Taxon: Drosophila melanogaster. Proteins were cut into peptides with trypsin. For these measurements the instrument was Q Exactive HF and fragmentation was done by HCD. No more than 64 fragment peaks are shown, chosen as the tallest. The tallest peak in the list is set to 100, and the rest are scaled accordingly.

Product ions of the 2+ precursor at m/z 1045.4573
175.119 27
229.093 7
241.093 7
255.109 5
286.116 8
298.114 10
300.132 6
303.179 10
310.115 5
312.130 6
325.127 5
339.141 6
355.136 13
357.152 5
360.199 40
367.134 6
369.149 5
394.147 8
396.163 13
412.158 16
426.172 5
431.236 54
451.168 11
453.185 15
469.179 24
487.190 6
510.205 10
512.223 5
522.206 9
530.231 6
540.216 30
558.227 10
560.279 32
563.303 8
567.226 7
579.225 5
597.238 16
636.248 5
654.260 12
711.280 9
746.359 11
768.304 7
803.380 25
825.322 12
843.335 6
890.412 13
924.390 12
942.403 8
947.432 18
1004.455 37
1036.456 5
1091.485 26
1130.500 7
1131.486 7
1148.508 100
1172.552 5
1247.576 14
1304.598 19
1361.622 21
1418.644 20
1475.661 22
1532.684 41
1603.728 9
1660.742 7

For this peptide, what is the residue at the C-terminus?
Arginine [R].

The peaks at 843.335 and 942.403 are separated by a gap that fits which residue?
The two peaks differ by 99.068; this matches valine (V), residue mass 99.068.

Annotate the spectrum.
  175.119 y1 +R
  303.179 y2 +Q
  360.199 y3 +G
  431.236 y4 +A
  560.279 y5 +E
  746.359 y6 +W
  803.380 y7 +G
  890.412 y8 +S
  947.432 y9 +G
  1004.455 y10 +G
  1091.485 y11 +S
  1148.508 y12 +G
  1247.576 y13 +V
  1304.598 y14 +G
  1361.622 y15 +G
  1418.644 y16 +G
  1475.661 y17 +G
  1532.684 y18 +G
  1603.728 y19 +A
  1660.742 y20 +G
  487.190 b8
  558.227 b9 +A
  843.335 b14
  942.403 b15 +V
  1130.500 y12-18
  1131.486 y12-17
  241.093 b4-18
  298.114 b5-18
  355.136 b6-18
  412.158 b7-18
  469.179 b8-18
  540.216 b9-18
  597.238 b10-18
  654.260 b11-18
  711.280 b12-18
  768.304 b13-18
  825.322 b14-18
  924.390 b15-18
  530.231 a9
  1036.456 prec-18^2+
  229.093 GGGG internal

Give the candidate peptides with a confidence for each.
1) SGGGGGGGAGGGGGVGSGGSGWEAGQR - 99%

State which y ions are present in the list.
y1, y2, y3, y4, y5, y6, y7, y8, y9, y10, y11, y12, y13, y14, y15, y16, y17, y18, y19 and y20.